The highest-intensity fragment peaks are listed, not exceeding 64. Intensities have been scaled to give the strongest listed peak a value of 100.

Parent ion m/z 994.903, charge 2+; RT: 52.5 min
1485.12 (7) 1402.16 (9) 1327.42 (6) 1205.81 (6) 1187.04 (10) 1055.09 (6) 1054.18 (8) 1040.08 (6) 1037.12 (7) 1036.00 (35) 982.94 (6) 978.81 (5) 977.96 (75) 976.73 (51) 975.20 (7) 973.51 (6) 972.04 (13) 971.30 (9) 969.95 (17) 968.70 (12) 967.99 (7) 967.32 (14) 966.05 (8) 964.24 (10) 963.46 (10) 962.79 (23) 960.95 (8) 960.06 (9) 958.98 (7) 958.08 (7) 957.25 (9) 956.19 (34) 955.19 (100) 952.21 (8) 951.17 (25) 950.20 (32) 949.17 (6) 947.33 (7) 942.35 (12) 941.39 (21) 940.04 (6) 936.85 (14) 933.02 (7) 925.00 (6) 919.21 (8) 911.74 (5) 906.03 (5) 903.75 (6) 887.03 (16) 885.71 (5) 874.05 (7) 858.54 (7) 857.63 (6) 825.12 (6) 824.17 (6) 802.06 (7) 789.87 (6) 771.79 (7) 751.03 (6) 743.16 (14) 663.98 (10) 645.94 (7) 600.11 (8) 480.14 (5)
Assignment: GSAANWSQFDTDTQM[+15.9949]NEA (strong, 90%)
Mods: oxidation on M15
Elemental formula: C81H117N23O34S
Monoisotopic mass: 1987.7854 Da
Precursor neutral mass: 1987.791 Da
Residues whose order the peaks leave open: G1-T11, D12-Q14, M15-A18
Matched peaks:
480.14 y4
824.17 y7

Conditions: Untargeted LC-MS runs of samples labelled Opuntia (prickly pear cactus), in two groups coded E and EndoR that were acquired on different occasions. The proteins had been digested by trypsin. Method used for fragmentation: CID. Low-resolution MS/MS; allow 0.5 m/z on fragment masses.